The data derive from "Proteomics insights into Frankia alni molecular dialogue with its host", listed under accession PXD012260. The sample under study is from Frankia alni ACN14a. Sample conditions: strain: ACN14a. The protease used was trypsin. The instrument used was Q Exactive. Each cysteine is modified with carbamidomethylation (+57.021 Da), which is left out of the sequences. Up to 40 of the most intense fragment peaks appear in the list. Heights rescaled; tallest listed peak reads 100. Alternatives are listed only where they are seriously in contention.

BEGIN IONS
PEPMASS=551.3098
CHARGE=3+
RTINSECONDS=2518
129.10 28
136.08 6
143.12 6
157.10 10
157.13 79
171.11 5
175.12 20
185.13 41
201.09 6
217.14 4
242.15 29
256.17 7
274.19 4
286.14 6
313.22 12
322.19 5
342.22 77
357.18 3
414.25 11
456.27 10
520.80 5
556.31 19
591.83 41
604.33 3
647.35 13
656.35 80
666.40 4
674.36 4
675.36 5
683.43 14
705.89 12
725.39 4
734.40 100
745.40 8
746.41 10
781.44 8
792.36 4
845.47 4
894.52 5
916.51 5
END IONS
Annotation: 175.12 -> y(1) +R, 414.25 -> y(4) +PAA, 683.43 -> y(6) +IR, 342.22 -> y(6)^2+, 456.27 -> y(8)^2+ +ID, 520.80 -> y(9)^2+ +E, 556.31 -> y(10)^2+ +A, 591.83 -> y(11)^2+ +A, 656.35 -> y(12)^2+ +E, 705.89 -> y(13)^2+ +V, 734.40 -> y(14)^2+ +G, 185.13 -> b(2) +AL, 242.15 -> b(3) +G, 666.40 -> y(6)-NH3, 781.44 -> y(7)-NH3, 894.52 -> y(8)-NH3, 647.35 -> y(12)-H2O^2+, 725.39 -> y(14)-H2O^2+, 157.13 -> a(2), 129.10 -> GV-CO internal, 143.12 -> LG-CO internal, 157.10 -> GV internal, 171.11 -> LG internal, 201.09 -> EA internal, 286.14 -> GVE internal, 357.18 -> GVEA internal
Likeliest peptide: ALGVEAAEIDIRPAAR - confident, 99%
Mods: none
Molecular formula: C71H122N22O23
Matched intensity: 89%
Cleavages seen: 10 of 15
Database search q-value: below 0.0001
Protein's organism: Frankia alni
Neutral mass: 1650.908 Da
Residues the ladder does not order: A1-L2, I9-D10, I11-R12, P13-A15